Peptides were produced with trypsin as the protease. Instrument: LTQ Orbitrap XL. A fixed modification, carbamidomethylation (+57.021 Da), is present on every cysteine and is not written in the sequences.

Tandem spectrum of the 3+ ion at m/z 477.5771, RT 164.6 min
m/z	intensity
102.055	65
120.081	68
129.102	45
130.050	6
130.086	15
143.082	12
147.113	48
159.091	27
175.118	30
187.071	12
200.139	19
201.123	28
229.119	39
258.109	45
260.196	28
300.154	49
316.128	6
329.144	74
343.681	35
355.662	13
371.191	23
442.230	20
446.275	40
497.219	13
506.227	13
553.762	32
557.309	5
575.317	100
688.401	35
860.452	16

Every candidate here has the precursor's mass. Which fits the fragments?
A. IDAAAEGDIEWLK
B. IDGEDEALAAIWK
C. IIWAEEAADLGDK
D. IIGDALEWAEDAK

Candidate A. How many b and y ions does each candidate match? 10 for A, 3 for B, 1 for C and 1 for D.

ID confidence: very strong
Fragment matches: 575.317: y4+; 329.144: internal DAAA; 102.055: immonium E; 300.154: b3+; 147.113: y1+; 129.102: y1-H2O+; 258.109: internal DAA; 446.275: y3+; 229.119: b2+; 688.401: y5+; 260.196: y2+; 201.123: a2+; 159.091: immonium W; 371.191: b4+; 442.230: b5+; 860.452: y7+; 130.086: y1-NH3+; 187.071: internal DA; 143.082: internal AA; 316.128: internal EW; 557.309: y4-H2O+